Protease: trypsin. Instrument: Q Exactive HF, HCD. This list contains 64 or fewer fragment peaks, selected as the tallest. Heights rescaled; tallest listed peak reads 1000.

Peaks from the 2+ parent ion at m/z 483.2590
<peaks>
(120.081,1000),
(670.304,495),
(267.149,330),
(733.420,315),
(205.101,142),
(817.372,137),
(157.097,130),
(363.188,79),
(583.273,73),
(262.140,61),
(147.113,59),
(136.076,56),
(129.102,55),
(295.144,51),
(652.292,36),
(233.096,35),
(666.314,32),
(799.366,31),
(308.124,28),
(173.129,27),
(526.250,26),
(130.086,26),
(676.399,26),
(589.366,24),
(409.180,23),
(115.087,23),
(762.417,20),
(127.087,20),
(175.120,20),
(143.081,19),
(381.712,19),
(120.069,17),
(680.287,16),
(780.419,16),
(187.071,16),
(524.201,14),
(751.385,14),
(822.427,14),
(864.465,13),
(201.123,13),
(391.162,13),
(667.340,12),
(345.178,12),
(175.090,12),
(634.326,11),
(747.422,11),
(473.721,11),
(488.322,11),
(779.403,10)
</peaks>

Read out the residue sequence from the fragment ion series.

The neutral mass of the precursor (m/z 483.2590, 2+) is 964.503 Da.

With water plus a proton (19.018) as the starting point, the y ladder from the C-terminus reads:
y1 175.120: +156.102 = R
y ion 488.322: +313.202 = an open gap
y ion 589.366: +101.044 = T
y ion 676.399: +87.033 = S
y ion 733.420: +57.021 = G
y ion 864.465: +131.045 = M
MH+ minus the last y ion: 101.05 = T

These steps get as far as TMGST{313.202}R, leaving the gaps open.

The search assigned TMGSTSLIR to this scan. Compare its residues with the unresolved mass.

- SLI: calculated 313.200, observed 313.202
Calculated mass 964.501 Da; observed 964.503 Da.

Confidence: very strong, 99%
Assignments: y7 at 733.42, a2 at 205.10, b2 at 233.10, y6 at 676.40, y5 at 589.37, y1 at 175.12, y8 at 864.47, y4 at 488.32